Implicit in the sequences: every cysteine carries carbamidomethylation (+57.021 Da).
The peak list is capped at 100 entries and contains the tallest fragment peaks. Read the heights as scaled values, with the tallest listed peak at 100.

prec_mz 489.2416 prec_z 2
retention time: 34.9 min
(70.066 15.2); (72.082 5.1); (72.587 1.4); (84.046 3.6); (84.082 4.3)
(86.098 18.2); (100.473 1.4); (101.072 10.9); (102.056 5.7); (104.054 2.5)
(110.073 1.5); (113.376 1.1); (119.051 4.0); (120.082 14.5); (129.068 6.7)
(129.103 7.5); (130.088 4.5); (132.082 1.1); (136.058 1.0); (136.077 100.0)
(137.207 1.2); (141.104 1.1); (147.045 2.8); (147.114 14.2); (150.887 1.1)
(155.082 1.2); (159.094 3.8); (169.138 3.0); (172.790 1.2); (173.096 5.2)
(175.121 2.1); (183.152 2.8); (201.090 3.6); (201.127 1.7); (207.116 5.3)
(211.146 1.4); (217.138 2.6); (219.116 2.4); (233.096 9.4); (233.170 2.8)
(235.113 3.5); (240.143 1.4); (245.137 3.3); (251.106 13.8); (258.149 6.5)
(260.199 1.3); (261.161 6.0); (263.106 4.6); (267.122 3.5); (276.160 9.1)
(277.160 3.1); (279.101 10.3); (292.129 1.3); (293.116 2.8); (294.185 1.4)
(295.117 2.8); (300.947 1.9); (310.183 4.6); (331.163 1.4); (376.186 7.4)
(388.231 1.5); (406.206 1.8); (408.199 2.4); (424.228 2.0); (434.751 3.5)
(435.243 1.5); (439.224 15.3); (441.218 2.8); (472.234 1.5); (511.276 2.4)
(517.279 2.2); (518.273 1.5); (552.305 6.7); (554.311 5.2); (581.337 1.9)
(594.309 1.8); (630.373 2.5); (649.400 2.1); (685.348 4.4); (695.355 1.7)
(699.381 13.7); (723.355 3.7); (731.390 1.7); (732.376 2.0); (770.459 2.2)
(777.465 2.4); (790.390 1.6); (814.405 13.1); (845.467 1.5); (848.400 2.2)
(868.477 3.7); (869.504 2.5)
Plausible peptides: {"YDFLYEK": "99%"}
Modifications: none; Chemical formula: C48H64N8O14; Calculated monoisotopic mass: 976.4542 Da; Intensity explained: 59%; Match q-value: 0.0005; Protein: Pyroglutamylated RF-amide peptide receptor (QRFPR, Q96P65); Location: 190-196; Neutral mass: 976.469 Da; Order not fixed by the main ion series: none
Labelled peaks: 84.046 -> imm. E-H2O, 84.082 -> imm. K-NH3, 86.098 -> imm. L/I, 102.056 -> imm. E, 120.082 -> imm. F, 129.103 -> y1-H2O, 130.088 -> y1-NH3, 136.077 -> imm. Y, 147.114 -> y1, 233.170 -> FL-CO internal, 235.113 -> DF-CO internal, 251.106 -> a2, 258.149 -> y2-H2O, 261.161 -> FL internal, 263.106 -> DF internal, 276.160 -> y2, 277.160 -> LY internal, 279.101 -> b2, 293.116 -> YE internal, 424.228 -> FLY internal, 439.224 -> y3, 552.305 -> y4, 699.381 -> y5, 814.405 -> y6

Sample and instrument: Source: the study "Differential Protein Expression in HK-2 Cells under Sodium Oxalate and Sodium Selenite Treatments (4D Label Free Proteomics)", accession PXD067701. The analysed material came from Homo sapiens. Conditions of this sample: strain: HK-2; material: cells. Proteins were digested with trypsin. Instrument: Q Exactive; fragmentation: HCD.